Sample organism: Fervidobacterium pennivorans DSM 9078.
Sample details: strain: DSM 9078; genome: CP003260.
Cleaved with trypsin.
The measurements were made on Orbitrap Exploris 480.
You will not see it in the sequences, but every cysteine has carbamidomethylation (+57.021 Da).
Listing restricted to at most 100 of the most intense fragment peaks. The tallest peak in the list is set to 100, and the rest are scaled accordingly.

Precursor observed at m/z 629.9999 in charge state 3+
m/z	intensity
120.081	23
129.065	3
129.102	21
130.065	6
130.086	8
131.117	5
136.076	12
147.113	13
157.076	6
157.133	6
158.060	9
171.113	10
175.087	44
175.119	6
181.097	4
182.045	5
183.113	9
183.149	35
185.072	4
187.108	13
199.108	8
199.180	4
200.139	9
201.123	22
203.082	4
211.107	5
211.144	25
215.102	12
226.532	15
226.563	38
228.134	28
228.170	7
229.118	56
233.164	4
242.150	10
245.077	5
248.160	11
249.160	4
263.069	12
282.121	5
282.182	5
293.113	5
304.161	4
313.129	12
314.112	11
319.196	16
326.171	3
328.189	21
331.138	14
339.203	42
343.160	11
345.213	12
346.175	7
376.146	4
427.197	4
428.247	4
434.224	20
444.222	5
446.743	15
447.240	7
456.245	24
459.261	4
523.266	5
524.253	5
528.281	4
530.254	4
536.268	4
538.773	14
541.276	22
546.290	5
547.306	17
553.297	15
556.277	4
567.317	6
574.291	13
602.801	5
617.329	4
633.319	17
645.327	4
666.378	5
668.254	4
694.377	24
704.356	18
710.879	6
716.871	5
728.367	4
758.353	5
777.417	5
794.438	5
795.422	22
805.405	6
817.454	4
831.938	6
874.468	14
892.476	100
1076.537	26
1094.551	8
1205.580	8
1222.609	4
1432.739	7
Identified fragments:
147.113  y1
248.160  y2
319.196  y3
434.224  y4
547.306  y5
694.377  y6
795.422  y7
892.476  y8
446.743  y8^2+
1094.551  y9
1222.609  y10
1432.739  y12
716.871  y12^2+
229.118  b2
328.189  b3
456.245  b4
553.297  b5
666.378  b6
794.438  b7
129.102  y1-18
130.086  y1-17
874.468  y8-18
538.773  y9-18^2+
1205.580  y10-17
602.801  y10-18^2+
211.107  b2-18
536.268  b5-17
777.417  b7-17
1076.537  b9-17
201.123  a2
428.247  a4
171.113  int. PT-28
181.097  int. PT-18
183.149  int. PL-28
187.108  int. DV-28
199.108  int. PT
200.139  int. VQ-28
211.144  int. PL
215.102  int. DV
228.134  int. VQ
242.150  int. LQ
331.138  int. QW(ox)
339.203  int. QPL
343.160  int. DVQ
346.175  int. PTF
444.222  int. LQW(ox)
459.261  int. PTFL
541.276  int. PLQW(ox)
645.327  int. PTFLDA
120.081  imm(F)
Leading candidate: IDVQPLQW(ox)PTFLDATK (confidence 90%)
Monoisotopic mass: 1886.9778 Da | Error: +0.0 ppm | Bond coverage: 14 of 15 | Source protein: ABC-type dipeptide transport system, periplasmic component (Ferpe_0761, H9UBI5) | Position in protein: 474-489 | Taxon: Fervidobacterium pennivorans | Measured neutral mass: 1886.978 Da | Residues the ladder does not order: I1-D2